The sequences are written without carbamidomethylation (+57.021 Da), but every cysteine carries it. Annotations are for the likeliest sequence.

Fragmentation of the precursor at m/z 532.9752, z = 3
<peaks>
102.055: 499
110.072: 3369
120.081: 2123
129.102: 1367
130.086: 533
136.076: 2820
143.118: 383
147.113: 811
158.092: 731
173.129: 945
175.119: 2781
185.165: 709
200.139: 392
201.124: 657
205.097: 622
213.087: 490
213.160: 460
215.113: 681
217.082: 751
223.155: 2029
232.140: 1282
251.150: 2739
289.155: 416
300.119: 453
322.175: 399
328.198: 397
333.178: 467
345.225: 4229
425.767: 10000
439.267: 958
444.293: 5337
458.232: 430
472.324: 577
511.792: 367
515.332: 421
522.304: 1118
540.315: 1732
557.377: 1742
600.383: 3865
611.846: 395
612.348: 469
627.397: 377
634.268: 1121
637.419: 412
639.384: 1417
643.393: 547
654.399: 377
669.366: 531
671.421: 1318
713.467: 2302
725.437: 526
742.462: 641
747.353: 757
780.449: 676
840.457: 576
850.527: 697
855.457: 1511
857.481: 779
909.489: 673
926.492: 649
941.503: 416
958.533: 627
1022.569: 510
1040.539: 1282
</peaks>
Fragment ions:
y1: 175.119
y2: 232.140
y3: 345.225
y4: 444.293
y5: 557.377
y6: 671.421
y7: 742.462
y8: 857.481
y9: 958.533
b5: 439.267
b6: 540.315
b7: 639.384
b9: 855.457
b10: 926.492
b11: 1040.539
y1-NH3: 158.092
y2-NH3: 215.113
y3-NH3: 328.198
y6-NH3: 654.399
y7-NH3: 725.437
y8-NH3: 840.457
y9-NH3: 941.503
b6-H2O: 522.304
Peptide: KGGPVTVTDANLVLGR
P(correct): 99%
Modified residues: none
Formula: C69H121N21O22
Theoretical neutral mass: 1595.8995 Da
Precursor error: +2.7 ppm
Explained intensity: 39%
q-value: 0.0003
Organism: Homo sapiens
Observed mass: 1595.904 Da
Residues the ladder does not order: K1-V5

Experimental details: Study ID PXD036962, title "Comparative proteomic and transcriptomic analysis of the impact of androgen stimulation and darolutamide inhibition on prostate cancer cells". The analysed material came from Homo sapiens. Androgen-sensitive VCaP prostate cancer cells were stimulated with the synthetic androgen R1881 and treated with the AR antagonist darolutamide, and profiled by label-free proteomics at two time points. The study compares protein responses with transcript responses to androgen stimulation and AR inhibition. Conditions of this sample: strain: VCaP; material: prostate cancer cell line. The peptides come from proteins digested with trypsin. The spectra come from Q Exactive Plus, and fragmentation was by HCD.